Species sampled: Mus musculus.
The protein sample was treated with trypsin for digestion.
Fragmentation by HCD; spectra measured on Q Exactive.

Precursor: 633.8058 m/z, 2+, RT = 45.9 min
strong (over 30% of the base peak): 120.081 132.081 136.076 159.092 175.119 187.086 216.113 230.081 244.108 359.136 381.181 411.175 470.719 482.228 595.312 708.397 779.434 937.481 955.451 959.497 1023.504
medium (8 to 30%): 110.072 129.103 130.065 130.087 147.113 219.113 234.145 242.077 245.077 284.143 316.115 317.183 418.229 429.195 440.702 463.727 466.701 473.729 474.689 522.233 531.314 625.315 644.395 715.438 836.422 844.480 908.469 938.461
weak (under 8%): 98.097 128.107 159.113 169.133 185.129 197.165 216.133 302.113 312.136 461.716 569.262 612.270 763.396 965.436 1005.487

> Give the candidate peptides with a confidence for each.
GWDEALLTM(ox)SK [99%]

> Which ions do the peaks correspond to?
129.103 (y1-H2O+) | 130.087 (y1-NH3+) | 147.113 (y1+) | 159.092 (immonium W) | 216.113 (a2+) | 216.133 (y2-H2O+) | 234.145 (y2+) | 244.108 (b2+) | 316.115 (int DEA) | 317.183 (y3-CH4SO+) | 359.136 (b3+) | 381.181 (y3+) | 418.229 (y4-CH4SO+) | 429.195 (int DEAL) | 482.228 (y4+) | 531.314 (y5-CH4SO+) | 595.312 (y5+) | 644.395 (y6-CH4SO+) | 708.397 (y6+) | 715.438 (y7-CH4SO+) | 779.434 (y7+) | 844.480 (y8-CH4SO+) | 908.469 (y8+) | 1005.487 (y9-H2O+) | 1023.504 (y9+)

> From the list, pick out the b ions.
b2 and b3.

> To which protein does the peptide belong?
Peptidyl-prolyl cis-trans isomerase FKBP3 (Fkbp3, Q62446), residues 174 to 184.

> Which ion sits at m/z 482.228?
That peak, m/z 482.228, is y4+: the last 4 residues (TMSK), charge 1+.

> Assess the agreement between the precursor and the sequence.
Against the calculated m/z of 633.8054, the error is +0.7 ppm.